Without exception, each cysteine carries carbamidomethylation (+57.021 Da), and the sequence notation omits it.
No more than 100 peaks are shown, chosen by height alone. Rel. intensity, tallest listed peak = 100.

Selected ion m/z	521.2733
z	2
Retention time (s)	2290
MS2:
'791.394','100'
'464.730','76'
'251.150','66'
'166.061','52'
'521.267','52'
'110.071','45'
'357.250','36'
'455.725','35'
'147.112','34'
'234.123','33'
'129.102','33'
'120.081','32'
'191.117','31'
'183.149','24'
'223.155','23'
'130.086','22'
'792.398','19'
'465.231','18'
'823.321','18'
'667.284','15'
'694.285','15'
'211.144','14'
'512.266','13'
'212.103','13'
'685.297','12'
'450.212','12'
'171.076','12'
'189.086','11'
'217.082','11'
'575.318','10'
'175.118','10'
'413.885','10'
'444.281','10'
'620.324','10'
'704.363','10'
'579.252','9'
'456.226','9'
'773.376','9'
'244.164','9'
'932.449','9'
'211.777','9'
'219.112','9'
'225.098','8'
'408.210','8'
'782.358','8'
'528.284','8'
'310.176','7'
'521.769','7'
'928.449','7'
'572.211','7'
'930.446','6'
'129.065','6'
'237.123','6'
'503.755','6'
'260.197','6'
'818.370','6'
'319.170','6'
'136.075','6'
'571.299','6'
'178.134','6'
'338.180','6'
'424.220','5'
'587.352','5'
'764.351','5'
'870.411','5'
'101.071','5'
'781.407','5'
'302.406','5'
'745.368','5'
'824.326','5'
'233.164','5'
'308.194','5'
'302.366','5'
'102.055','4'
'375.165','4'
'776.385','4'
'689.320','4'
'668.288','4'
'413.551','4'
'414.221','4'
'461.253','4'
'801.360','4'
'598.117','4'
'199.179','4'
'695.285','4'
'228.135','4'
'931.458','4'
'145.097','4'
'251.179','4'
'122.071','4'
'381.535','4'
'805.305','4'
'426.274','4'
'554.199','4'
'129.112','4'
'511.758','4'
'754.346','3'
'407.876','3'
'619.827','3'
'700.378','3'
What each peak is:
m/z 147.112: y1
m/z 260.197: y2
m/z 357.250: y3
m/z 444.281: y4
m/z 575.318: y5
m/z 704.363: y6
m/z 791.394: y7
m/z 928.449: y8
m/z 464.730: y8++
m/z 251.150: b2
m/z 338.180: b3
m/z 685.297: b6
m/z 782.358: b7
m/z 129.102: y1-H2O
m/z 130.086: y1-NH3
m/z 426.274: y4-H2O
m/z 773.376: y7-H2O
m/z 455.725: y8-H2O++
m/z 667.284: b6-H2O
m/z 223.155: a2
m/z 754.346: a7
m/z 512.266: prec-H2O++
m/z 521.267: prec++
m/z 183.149: int. PL-CO
m/z 189.086: int. SE-CO
m/z 211.144: int. PL
m/z 217.082: int. SE
m/z 225.098: int. HS
m/z 102.055: E immonium
m/z 110.071: H immonium
m/z 456.226: y8-H2O++ M+1
m/z 465.231: y8++ M+1
m/z 521.769: prec++ M+1
m/z 668.288: b6-H2O M+1
m/z 792.398: y7 M+1
Best hit: IHSEMSPLK
Confidence: 99%
Elemental formula: C45H76N12O14S
Monoisotopic mass: 1040.5325 Da
Mass error: -0.4 ppm
Share of listed intensity explained: 59%
Cleavages seen: 8 of 8
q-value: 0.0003
Precursor neutral mass: 1040.532 Da
Order taken from the database: none

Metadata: The study covers Mus musculus and Rattus norvegicus. Protein cleavage by trypsin. Precursor fragmentation: HCD.